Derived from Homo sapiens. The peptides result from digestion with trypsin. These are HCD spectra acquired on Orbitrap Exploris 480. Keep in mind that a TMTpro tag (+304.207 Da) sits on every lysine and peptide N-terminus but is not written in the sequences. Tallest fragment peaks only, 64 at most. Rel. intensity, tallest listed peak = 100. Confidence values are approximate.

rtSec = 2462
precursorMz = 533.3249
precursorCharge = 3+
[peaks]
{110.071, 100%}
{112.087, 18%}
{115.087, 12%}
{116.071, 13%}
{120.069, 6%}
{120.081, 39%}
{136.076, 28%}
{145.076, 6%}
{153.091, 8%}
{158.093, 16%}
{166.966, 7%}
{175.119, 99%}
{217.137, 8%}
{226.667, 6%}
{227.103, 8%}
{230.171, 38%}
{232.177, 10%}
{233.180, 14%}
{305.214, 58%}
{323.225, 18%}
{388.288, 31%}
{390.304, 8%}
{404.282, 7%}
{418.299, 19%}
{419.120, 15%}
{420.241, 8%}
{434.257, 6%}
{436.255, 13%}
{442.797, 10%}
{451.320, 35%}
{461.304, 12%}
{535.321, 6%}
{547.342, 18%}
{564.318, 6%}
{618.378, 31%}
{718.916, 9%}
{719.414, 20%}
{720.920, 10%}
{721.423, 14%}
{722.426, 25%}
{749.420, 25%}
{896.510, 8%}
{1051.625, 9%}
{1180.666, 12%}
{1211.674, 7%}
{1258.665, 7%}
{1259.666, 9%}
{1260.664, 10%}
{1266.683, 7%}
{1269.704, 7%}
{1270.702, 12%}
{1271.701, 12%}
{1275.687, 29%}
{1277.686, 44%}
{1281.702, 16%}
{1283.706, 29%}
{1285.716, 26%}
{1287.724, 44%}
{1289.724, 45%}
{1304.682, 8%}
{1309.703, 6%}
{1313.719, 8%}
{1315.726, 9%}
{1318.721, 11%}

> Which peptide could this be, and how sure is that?
* LEAMLKER 0.99

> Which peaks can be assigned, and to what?
imm(R-NH3)	112.09
y1-NH3	158.09
y1	175.12
whole tag	305.21
a1	390.30
b1	418.30
b2	547.34
b3	618.38
a4	721.42
b4	749.42
y6	1051.63
y7	1180.67

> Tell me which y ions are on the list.
y1, y6 and y7.

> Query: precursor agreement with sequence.
The deviation from the calculated m/z of 533.3246 is +0.6 ppm.

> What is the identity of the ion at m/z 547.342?
Identity of m/z 547.342: b2 - the first 2 residues (LE), charge 1+.